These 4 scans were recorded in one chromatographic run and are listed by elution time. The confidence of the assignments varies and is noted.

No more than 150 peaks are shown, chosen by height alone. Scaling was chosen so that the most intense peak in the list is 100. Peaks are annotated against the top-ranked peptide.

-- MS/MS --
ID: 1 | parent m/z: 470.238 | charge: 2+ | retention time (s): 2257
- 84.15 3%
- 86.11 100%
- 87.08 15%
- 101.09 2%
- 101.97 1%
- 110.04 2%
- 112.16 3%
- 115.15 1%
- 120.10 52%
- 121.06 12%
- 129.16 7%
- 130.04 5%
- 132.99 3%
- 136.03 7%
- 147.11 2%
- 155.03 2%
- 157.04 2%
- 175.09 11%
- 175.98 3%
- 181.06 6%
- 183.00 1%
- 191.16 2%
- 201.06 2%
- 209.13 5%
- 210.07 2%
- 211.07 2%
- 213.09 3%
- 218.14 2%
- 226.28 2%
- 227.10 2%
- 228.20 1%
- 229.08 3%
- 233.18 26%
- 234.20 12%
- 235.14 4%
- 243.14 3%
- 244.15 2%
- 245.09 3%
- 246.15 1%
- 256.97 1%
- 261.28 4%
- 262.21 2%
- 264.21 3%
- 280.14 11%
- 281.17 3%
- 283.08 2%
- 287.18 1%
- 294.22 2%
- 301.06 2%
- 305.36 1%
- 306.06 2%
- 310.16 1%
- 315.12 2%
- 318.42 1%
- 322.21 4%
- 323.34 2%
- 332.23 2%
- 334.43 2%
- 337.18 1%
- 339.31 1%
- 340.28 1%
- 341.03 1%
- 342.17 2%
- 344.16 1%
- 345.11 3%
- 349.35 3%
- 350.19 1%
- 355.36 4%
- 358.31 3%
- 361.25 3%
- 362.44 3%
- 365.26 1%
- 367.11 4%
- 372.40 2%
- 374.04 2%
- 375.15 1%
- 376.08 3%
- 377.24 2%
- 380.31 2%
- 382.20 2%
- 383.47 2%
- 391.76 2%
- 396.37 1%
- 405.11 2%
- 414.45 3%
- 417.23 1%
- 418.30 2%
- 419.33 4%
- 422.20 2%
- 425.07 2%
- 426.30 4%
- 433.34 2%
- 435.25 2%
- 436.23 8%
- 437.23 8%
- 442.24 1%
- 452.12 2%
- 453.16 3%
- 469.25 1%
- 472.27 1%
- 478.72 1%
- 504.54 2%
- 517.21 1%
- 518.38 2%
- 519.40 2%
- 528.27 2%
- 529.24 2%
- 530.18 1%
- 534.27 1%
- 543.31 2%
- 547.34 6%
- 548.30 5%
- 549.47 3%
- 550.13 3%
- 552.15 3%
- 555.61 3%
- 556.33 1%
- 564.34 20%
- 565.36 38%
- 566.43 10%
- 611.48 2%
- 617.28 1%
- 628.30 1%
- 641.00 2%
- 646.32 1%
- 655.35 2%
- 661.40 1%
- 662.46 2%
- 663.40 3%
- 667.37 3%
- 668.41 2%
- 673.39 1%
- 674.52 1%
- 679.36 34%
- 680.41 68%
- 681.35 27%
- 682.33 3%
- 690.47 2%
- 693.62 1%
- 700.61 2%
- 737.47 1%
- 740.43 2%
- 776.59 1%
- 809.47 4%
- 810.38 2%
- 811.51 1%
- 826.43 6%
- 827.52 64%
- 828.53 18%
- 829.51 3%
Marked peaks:
175.09 y1
322.21 y2
436.23 y3
564.34 y4
679.36 y5
826.43 y6
261.28 b2
418.30 y3-H2O
547.34 y4-NH3
243.14 b2-H2O
358.31 b3-H2O
233.18 a2
120.10 immonium F
Ranked matches: {"IFDQNFR": "very likely, 90%"}

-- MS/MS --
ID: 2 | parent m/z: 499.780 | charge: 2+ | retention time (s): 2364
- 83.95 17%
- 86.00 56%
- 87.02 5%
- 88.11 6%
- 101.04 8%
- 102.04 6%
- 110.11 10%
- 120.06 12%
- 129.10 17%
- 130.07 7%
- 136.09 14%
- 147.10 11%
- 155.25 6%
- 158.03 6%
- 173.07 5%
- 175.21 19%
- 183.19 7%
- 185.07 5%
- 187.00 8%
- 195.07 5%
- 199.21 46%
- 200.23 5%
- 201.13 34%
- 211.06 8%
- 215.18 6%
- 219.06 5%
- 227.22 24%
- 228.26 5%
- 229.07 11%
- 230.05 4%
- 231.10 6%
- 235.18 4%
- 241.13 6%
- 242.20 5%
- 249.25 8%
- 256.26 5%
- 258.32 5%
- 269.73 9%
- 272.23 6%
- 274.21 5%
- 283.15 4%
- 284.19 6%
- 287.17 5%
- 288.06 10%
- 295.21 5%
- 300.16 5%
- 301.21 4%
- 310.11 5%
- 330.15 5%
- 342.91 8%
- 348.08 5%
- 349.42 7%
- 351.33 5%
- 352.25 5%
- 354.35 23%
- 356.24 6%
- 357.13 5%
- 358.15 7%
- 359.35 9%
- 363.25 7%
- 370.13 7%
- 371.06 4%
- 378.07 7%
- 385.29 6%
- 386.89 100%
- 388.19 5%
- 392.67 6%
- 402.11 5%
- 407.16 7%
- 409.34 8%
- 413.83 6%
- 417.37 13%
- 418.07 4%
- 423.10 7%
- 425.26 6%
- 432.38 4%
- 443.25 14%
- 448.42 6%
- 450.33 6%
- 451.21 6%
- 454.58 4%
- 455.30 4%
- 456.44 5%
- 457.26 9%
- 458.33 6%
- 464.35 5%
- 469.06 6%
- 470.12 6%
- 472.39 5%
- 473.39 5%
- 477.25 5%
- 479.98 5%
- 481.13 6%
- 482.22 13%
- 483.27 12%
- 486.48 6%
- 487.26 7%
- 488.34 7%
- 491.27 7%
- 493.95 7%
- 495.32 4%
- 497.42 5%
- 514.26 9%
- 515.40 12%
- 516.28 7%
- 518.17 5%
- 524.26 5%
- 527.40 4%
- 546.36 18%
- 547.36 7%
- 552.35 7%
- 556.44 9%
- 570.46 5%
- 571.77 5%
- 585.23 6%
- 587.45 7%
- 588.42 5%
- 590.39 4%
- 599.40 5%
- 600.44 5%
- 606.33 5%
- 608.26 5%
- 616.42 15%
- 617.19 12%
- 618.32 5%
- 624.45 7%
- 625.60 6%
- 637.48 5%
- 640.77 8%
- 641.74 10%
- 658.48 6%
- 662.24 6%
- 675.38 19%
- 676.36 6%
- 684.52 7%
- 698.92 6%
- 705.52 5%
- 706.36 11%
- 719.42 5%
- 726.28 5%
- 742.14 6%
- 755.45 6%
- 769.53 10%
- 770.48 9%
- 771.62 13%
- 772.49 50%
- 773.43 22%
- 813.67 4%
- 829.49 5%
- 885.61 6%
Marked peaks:
175.21 y1
417.37 y3
546.36 y4
675.38 y5
772.49 y6
386.89 y6 2+
885.61 y7
443.25 y7 2+
227.22 b2
199.21 a2
547.36 y4 isotope
676.36 y5 isotope
773.43 y6 isotope
Ranked matches: {"LIPEEELR": "near certain, 98%"}

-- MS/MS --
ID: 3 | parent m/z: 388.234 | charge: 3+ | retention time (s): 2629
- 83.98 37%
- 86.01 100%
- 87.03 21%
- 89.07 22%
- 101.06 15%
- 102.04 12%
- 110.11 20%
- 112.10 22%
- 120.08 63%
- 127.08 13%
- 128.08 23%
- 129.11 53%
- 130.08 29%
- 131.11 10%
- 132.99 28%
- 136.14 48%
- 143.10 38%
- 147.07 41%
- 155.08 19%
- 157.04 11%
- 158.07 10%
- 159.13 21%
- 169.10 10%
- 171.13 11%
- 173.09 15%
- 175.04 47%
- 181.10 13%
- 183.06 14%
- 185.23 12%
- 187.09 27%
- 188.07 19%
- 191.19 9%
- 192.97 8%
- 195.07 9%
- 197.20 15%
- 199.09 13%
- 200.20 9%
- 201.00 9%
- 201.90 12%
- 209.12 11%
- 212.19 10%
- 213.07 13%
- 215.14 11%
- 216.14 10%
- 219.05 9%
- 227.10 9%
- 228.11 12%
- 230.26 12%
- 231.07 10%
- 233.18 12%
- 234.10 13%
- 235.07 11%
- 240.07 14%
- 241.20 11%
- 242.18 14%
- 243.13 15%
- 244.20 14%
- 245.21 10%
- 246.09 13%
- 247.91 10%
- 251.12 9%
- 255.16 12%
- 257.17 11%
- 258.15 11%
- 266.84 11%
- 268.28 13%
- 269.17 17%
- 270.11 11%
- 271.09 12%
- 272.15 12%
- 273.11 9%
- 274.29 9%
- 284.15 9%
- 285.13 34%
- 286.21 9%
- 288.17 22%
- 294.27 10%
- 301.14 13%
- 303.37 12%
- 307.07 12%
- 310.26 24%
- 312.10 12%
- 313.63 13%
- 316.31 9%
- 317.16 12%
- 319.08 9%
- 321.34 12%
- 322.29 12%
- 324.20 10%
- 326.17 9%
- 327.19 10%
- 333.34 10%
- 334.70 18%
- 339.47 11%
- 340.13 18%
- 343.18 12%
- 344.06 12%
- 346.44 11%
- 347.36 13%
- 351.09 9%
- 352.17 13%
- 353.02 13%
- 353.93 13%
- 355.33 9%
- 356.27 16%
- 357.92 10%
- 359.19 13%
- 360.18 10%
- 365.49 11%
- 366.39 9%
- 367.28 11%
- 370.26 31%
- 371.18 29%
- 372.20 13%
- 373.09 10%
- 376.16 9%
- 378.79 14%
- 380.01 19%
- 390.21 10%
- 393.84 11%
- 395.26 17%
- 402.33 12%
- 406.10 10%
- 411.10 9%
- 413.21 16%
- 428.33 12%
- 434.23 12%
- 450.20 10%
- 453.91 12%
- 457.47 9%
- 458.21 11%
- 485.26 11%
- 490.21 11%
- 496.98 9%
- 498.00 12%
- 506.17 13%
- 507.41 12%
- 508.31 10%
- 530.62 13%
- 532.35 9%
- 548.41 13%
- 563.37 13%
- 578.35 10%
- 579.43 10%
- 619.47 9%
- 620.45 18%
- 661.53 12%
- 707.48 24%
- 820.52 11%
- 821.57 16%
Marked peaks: no ion series assigned
Ranked matches: no reliable match

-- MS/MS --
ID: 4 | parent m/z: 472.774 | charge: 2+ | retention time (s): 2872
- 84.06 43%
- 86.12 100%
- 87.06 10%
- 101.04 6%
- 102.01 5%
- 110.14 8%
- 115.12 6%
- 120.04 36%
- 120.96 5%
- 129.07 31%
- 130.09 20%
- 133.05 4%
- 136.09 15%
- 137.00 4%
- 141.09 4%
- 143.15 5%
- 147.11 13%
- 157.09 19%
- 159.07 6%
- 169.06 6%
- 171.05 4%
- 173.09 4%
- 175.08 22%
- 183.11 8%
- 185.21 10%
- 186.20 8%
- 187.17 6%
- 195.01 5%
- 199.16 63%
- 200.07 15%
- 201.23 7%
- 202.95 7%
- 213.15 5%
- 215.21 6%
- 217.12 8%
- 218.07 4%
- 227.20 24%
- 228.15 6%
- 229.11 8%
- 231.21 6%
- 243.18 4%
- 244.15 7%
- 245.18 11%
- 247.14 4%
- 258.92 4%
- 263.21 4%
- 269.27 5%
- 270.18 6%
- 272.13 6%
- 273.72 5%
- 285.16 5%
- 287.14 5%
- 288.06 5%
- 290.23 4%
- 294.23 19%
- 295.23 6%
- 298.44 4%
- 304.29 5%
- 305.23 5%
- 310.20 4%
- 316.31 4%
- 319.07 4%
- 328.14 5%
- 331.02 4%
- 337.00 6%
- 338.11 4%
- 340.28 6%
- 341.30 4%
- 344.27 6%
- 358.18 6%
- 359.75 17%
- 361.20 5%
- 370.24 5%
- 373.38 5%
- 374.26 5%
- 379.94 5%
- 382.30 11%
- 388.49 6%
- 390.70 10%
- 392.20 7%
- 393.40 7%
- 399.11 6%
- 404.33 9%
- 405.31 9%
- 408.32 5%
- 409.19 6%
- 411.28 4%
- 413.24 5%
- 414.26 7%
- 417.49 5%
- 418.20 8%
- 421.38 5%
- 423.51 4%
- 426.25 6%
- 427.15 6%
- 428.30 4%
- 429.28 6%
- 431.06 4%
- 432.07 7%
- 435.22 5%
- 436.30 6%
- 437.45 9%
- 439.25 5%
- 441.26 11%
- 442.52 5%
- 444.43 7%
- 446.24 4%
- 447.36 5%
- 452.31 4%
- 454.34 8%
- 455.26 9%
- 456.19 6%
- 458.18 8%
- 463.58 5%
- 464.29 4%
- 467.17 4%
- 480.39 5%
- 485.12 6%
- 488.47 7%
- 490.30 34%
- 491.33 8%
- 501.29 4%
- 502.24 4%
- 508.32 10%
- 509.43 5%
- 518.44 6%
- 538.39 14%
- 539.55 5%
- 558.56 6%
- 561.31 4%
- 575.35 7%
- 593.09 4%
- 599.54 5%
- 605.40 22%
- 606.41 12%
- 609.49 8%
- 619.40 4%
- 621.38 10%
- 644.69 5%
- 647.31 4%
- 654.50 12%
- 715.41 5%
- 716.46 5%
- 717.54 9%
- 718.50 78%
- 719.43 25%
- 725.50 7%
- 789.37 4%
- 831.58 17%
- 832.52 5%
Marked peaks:
175.08 y1
304.29 y2
490.30 y4
605.40 y5
718.50 y6
359.75 y6 2+
831.58 y7
227.20 b2
340.28 b3
455.26 b4
157.09 y1-H2O
437.45 b4-H2O
199.16 a2
491.33 y4 isotope
719.43 y6 isotope
832.52 y7 isotope
Ranked matches: {"LLLDSVER": "likely, 80%", "another sequence or form": "long shot, 20%"}

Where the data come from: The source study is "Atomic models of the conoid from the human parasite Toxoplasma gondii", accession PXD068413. Taxon: Toxoplasma gondii. Enzyme used for proteolysis: trypsin. The instrument used was Orbitrap Eclipse. Fragments were measured at unit resolution, so match them within 0.5 m/z.